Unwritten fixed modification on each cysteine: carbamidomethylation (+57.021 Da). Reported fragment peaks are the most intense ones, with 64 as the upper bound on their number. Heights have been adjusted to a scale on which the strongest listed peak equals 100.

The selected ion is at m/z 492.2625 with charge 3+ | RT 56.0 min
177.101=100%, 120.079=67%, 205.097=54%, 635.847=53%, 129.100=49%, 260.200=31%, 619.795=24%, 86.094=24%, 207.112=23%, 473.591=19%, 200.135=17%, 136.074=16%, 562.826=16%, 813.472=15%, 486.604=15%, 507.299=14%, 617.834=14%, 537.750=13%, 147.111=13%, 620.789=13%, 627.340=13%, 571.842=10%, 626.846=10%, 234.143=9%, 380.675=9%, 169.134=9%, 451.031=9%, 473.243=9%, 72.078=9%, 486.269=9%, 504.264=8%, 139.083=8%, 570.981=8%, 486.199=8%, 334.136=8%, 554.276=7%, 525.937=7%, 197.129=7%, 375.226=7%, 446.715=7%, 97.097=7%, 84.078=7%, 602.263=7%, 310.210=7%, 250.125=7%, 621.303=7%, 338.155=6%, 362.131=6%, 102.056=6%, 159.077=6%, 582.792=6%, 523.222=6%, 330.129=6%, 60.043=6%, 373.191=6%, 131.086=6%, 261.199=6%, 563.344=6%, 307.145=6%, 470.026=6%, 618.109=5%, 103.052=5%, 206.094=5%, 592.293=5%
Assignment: GFEEAKPVIEDLK
Estimated confidence: 99%
Calculated monoisotopic mass: 1473.7715 Da | Matched intensity: 50% | Cleavages seen: 7 of 12 | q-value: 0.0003 | Source protein: Dienelactone hydrolase domain-containing protein (L484_010045, W9SA73) | Protein positions: 101-113
Peak annotations: {"Imm-V": 72.08, "Imm-L/I": 86.09, "Imm-E": 102.06, "Imm-F": 120.08, "y1": 147.11, "int(PV-CO)": 169.13, "a2": 177.10, "int(PV)": 197.13, "b2": 205.10, "y2": 260.20, "int(PVI)": 310.21, "int(EEA)": 330.13, "b3": 334.14, "y3": 375.23, "b9(2+)": 486.27, "y4": 504.26, "y11-H2O(2+)": 626.85, "y11-NH3(2+)": 627.34, "y11(2+)": 635.85, "y7": 813.47}

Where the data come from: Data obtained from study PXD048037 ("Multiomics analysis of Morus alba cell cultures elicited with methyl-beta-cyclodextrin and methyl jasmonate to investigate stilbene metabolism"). Organism(s): Morus alba. Conditions of this sample: material: suspension culture cells; extract: total protein, phenol extraction, tryptic digest. Digested with trypsin. Peptides were fragmented with CID and the spectra were recorded on 6550 iFunnel Q-TOF LC/MS.